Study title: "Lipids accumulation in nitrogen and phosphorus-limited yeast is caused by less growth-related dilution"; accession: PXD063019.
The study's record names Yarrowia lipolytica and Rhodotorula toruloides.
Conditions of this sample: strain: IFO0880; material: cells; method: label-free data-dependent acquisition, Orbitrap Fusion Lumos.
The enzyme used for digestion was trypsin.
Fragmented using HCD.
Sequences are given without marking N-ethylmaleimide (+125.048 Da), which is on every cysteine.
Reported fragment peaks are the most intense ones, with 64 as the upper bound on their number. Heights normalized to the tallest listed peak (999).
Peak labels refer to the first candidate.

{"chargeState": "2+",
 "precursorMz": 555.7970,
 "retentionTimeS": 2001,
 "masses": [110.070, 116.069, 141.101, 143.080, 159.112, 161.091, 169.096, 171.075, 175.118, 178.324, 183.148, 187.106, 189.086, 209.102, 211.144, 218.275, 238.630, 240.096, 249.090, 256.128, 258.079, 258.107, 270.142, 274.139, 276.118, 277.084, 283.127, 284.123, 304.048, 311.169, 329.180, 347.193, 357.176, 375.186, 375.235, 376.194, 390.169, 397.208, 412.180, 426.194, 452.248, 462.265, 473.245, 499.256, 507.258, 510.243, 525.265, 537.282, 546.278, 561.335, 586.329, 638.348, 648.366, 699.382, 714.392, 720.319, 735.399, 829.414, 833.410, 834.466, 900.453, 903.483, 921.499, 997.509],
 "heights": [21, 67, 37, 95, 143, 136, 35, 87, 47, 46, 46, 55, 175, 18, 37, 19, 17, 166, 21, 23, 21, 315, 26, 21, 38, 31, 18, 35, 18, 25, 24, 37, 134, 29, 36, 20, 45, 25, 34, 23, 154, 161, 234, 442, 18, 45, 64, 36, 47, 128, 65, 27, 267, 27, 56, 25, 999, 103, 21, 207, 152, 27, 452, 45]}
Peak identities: 175.118: y1; 183.148: a2; 211.144: b2; 284.123: int. PAD; 357.176: int. DQL; 376.194: y3; 397.208: b4; 412.180: int. PADQ; 473.245: y4; 499.256: y9^2; 507.258: b5-H2O; 525.265: b5; 586.329: y5; 638.348: b6; 714.392: y6; 735.399: b7; 829.414: y7; 900.453: y8; 997.509: y9
Interpretation: LPADQLPSNR
Match confidence: 99%
Modified residues: none
Calculated monoisotopic mass: 1109.5829 Da
Intensity explained: 43%
Bonds covered: 8 of 9
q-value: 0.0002